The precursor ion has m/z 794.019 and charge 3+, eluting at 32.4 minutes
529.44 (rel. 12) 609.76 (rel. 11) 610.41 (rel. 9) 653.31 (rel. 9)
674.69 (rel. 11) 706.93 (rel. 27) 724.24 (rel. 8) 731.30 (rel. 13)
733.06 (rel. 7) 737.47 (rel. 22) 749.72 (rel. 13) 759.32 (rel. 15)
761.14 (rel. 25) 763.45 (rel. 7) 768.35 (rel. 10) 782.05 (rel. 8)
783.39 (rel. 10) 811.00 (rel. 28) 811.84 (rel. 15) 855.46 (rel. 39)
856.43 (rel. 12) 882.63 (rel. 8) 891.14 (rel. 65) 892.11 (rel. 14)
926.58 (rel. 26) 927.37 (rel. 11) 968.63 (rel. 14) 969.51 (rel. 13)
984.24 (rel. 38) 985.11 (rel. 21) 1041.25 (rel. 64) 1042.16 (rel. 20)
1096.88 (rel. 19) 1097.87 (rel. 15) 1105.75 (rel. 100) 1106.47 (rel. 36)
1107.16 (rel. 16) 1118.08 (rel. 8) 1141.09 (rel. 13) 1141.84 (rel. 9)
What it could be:
* VAENDAC(+57.02)C(+57.02)IEHIISDETFEK | very high
Modifications: carbamidomethylation on C7 and carbamidomethylation on C8 | Elemental formula: C99H154N26O38S2 | Explained intensity: 63% | Bond coverage: 13 of 19 | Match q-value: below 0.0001 | Residues the ladder does not order: C8-I9, H11-I12, E16-K20
Fragment matches: 653.31 [y5], 768.35 [y6], 855.46 [y7], 968.63 [y8], 609.76 [y10^2], 674.69 [y11^2], 811.00 [y13^2], 891.14 [y14^2], 926.58 [y15^2], 984.24 [y16^2], 1041.25 [y17^2], 1105.75 [y18^2], 737.47 [y18^3], 1141.09 [y19^2], 761.14 [y19^3], 706.93 [b12^2], 763.45 [b13^2], 856.43 [y7+i]

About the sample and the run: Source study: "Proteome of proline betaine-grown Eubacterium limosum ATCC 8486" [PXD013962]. Sample origin: Eubacterium limosum. Sample details: strain: ATCC 8486; material: cells; medium: defined medium with 50 mM proline betaine; treatment: growth substrate proline betaine. The proteins were cleaved with trypsin. Spectra were acquired on Orbitrap Fusion. MS2 resolution: low (0.5 m/z tolerance).